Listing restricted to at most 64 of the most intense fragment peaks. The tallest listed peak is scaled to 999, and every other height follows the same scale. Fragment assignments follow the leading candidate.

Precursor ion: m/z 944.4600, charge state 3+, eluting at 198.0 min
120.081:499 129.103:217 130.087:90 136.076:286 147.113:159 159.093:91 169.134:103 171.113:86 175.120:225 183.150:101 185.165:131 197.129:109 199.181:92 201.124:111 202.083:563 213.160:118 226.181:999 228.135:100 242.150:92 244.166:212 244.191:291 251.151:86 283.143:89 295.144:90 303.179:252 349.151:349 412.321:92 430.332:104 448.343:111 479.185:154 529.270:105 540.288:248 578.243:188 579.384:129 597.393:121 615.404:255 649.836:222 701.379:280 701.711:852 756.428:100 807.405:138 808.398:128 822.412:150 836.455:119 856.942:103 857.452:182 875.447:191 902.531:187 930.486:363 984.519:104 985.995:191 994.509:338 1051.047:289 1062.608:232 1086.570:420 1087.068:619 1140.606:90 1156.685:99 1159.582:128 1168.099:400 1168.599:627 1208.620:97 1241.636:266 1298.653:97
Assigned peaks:
y1 +R 175.120
y2 +Q 303.179
y4 +PE 529.270
y10 1298.653
y10++ 649.836
y13++ +LSD 807.405
y14++ +V 856.942
y15++ +F 930.486
y16++ +Q 994.509
y17++ +I 1051.047
y18++ +A 1086.570
y19++ +Y 1168.099
y20++ +F 1241.636
b2 +SN 202.083
b3 +F 349.151
y16-NH3++ 985.995
y19-NH3++ 1159.582
immonium F 120.081
immonium Y 136.076
y18++ iso1 1087.068
y19++ iso1 1168.599
Likeliest peptide: SNFFYAIQFVLSDEFSHLRPEQR as its M+1 isotope (prob. 90%)
Molecular formula: C131H188N34O37
Bond coverage: 13 of 22
Taxon: Homo sapiens
Stretches of unproven order: S1-N2, L11-D13, E14-R19, P20-E21

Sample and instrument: Sampled organism(s): Homo sapiens. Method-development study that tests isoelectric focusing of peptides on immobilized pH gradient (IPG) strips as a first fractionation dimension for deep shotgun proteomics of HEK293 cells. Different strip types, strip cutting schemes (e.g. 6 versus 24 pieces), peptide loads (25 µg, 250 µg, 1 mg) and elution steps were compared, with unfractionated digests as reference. Sample conditions: run type: fraction series; strain: HEK293; material: cells; dose: 250 µg peptide; fraction: 05. Proteolysis: trypsin. Frag. method: HCD.